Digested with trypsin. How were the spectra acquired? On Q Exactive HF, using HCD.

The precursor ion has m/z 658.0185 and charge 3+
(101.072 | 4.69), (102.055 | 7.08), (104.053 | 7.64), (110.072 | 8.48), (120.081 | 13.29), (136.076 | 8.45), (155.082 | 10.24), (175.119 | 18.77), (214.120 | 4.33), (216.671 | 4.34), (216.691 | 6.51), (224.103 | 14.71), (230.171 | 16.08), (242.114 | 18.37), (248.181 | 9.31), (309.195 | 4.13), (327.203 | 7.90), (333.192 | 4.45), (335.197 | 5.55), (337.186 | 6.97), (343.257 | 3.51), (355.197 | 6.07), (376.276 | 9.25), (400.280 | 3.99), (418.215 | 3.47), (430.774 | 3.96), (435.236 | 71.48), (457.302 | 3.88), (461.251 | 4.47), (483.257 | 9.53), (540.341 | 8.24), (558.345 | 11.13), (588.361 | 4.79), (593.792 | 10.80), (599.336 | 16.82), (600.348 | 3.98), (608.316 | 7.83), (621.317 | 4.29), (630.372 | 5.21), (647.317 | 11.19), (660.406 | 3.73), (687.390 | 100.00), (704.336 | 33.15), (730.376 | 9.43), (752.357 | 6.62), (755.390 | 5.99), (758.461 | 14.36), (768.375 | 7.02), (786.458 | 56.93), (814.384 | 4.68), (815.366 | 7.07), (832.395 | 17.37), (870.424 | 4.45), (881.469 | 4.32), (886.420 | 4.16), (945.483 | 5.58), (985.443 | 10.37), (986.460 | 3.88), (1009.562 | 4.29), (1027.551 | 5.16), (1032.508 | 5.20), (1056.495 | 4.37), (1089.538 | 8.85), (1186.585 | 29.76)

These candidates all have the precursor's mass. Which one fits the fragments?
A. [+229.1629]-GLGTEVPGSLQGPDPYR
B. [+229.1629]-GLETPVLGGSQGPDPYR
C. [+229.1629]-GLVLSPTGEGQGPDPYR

Final answer: A, [+229.1629]-GLGTEVPGSLQGPDPYR. Matched ions (b and y): 16 for A, 7 for B and 6 for C.

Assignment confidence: 0.99
Ions assigned: 101.072 (imm. Q), 102.055 (imm. E), 136.076 (imm. Y), 155.082 (internal PG), 175.119 (y1), 224.103 (internal PGS-H2O), 230.171 (whole tag), 242.114 (internal PGS), 355.197 (internal PGSL), 400.280 (b2), 418.215 (y3-NH3), 435.236 (y3), 457.302 (b3), 483.257 (internal PGSLQ), 540.341 (b4-H2O), 558.345 (b4), 593.792 (y11 2+), 647.317 (y5), 687.390 (b5), 704.336 (y6), 758.461 (a6), 786.458 (b6), 814.384 (y7-H2O), 815.366 (y7-NH3), 832.395 (y7), 945.483 (y8), 1009.562 (b9-H2O), 1027.551 (b9), 1032.508 (y9), 1089.538 (y10), 1186.585 (y11)